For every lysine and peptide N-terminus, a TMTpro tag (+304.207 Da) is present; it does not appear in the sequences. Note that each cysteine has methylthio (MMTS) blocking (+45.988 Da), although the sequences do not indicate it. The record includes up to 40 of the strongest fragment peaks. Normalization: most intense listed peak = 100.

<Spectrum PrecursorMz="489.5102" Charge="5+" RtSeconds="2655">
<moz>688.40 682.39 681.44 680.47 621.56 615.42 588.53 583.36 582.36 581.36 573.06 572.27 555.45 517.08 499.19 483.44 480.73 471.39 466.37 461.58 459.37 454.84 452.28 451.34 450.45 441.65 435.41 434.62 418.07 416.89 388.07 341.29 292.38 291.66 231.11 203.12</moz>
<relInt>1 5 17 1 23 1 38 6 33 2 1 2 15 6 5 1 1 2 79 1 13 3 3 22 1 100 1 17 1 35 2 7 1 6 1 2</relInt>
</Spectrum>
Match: KKIEHDVVMK - fairly high
Molecular formula: C86[13C]28H195N19[15N]8O27S
Backbone bonds with an ion: 4 of 9
Organism: Homo sapiens
Residues whose order the peaks leave open: K1-D6
Fragment annotation:
b7³⁺ 588.53
y2 582.36
b8³⁺ 621.56
y1 451.34
y3 681.44
b6³⁺ 555.45
y3²⁺ 341.29
y2²⁺ 291.66
y2 13C 583.36
y3 13C 682.39
y1 13C 452.28

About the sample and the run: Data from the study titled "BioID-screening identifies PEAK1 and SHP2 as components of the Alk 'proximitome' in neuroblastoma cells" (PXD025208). Sample from Homo sapiens. Sample details: strain: neuroblastoma cell line expressing inducible ALK-BirA*; material: cells; extract: streptavidin pull-down of biotinylated proteins. Proteins were proteolysed with trypsin. Acquired on Orbitrap Fusion Lumos with CID. Fragments were measured at unit resolution, so match them within 0.5 m/z.